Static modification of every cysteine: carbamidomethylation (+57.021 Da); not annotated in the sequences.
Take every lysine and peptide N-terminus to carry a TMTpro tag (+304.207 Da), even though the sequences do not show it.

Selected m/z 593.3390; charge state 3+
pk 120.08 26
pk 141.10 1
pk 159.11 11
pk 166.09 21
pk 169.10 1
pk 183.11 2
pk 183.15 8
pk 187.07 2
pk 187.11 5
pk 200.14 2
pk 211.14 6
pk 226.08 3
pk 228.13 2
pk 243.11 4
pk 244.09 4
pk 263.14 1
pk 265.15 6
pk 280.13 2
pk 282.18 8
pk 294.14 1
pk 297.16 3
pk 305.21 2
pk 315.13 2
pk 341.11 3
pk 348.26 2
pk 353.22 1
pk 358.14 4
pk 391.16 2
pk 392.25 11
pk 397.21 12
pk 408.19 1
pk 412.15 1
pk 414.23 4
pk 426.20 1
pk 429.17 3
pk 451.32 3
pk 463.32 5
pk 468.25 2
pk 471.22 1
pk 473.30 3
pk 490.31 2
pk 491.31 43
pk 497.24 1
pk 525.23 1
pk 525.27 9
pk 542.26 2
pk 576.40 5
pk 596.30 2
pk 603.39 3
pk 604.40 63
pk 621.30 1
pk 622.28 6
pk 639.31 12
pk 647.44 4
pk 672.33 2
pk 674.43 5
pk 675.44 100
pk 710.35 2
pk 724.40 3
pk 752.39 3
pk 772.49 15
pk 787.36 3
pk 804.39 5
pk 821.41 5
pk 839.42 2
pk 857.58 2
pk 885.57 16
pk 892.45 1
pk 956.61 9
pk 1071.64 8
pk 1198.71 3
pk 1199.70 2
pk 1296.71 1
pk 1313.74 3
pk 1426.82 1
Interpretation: SVIAPLADQNISVF (99%)
Backbone bonds with an ion: 13 of 13
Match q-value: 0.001
Protein: Opposite strand transcription unit to Stag3 (Castor2, A6J0K8)
Residues: 102-115
Organism: Rattus norvegicus
Observed mass: 1776.995 Da
Specificity: one end was not made by the enzyme
Ions assigned:
675.44,b4
604.40,b3
491.31,b2
120.08,imm F
166.09,y1
885.57,b6
772.49,b5
397.21,PLAD internal
639.31,PLADQN internal
392.25,b1
159.11,SV-28 internal
956.61,b7
525.27,PLADQ internal
1071.64,b8
183.15,PL-28 internal
282.18,IAP internal
265.15,y2
211.14,PL internal
576.40,a3
463.32,a2
187.11,SV internal
804.39,y7-18
244.09,DQ internal
414.23,NISV internal
358.14,DQN internal
243.11,QN internal
647.44,a4
1313.74,b10
473.30,b2-18
429.17,ADQN internal
315.13,ADQ internal
187.07,AD internal
857.58,a6
305.21,cleaved tag
200.14,NI-28 internal
1199.70,b9
228.13,NI internal
471.22,DQNI internal
141.10,AP-28 internal
169.10,AP internal
1296.71,b10-17
1426.82,b11
353.22,APLA internal

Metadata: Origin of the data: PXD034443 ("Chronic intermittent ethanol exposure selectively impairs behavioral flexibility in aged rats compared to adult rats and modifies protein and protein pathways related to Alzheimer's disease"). Taxon: Rattus norvegicus. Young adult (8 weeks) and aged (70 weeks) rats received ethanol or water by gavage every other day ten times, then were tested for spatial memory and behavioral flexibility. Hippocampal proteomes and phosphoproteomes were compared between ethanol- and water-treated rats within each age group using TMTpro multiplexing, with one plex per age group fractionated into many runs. Conditions of this sample: material: hippocampus; time: aged (70 weeks old at start); tmt mix: ethanol gavage and water gavage rats; fraction: 6. Digestion was done with trypsin. Source instrument: Q Exactive HF.